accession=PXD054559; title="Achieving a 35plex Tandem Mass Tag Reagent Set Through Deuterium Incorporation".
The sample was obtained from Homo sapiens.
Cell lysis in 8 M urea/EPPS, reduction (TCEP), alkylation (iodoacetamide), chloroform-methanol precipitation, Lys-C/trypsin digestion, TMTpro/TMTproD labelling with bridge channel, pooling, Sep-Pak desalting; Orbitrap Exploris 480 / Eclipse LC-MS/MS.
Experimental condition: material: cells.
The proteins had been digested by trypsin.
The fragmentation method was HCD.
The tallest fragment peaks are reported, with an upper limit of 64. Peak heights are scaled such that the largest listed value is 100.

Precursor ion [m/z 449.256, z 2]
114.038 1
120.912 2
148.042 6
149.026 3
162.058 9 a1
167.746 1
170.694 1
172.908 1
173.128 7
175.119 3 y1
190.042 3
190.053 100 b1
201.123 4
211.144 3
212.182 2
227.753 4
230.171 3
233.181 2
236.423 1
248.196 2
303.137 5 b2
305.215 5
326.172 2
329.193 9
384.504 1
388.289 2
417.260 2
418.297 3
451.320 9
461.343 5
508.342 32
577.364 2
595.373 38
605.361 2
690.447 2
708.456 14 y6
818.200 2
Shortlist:
  [Acetyl]-M[Oxidation]LHALVR - 0.70
  something else - 0.30
Observed mass: 896.497 Da